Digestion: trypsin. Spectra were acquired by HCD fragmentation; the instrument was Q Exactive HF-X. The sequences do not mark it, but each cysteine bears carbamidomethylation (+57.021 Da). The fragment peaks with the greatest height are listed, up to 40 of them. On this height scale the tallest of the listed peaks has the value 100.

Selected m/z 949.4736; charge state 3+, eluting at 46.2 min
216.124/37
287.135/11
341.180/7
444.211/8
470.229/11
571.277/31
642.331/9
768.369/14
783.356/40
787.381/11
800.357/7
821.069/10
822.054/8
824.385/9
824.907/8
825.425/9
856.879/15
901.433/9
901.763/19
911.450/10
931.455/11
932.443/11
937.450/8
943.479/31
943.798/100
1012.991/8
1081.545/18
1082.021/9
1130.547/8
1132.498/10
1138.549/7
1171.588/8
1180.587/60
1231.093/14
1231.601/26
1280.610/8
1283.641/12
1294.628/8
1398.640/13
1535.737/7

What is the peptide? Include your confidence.
QGTVTPTHYNVIHDTTGLKPDHMQR, probability 0.99

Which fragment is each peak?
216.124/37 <unknown>
287.135/11 <b3>
341.180/7 <int. KPD>
444.211/8 <unknown>
470.229/11 <b5-NH3>
571.277/31 <y4>
642.331/9 <y11^2+>
768.369/14 <y13^2+>
783.356/40 <y6>
787.381/11 <unknown>
800.357/7 <unknown>
821.069/10 <unknown>
822.054/8 <unknown>
824.385/9 <b15-NH3^2+>
824.907/8 <y14^2+>
825.425/9 <unknown>
856.879/15 <unknown>
901.433/9 <unknown>
901.763/19 <unknown>
911.450/10 <y7>
931.455/11 <y16^2+>
932.443/11 <unknown>
937.450/8 <unknown>
943.479/31 <prec-H2O^3+>
943.798/100 <prec-NH3^3+>
1012.991/8 <y17^2+>
1081.545/18 <y9>
1082.021/9 <unknown>
1130.547/8 <unknown>
1132.498/10 <unknown>
1138.549/7 <b21^2+>
1171.588/8 <y20-H2O^2+>
1180.587/60 <y20^2+>
1231.093/14 <y21^2+>
1231.601/26 <y21^2+ isotope>
1280.610/8 <unknown>
1283.641/12 <y11>
1294.628/8 <b12-NH3>
1398.640/13 <unknown>
1535.737/7 <y13>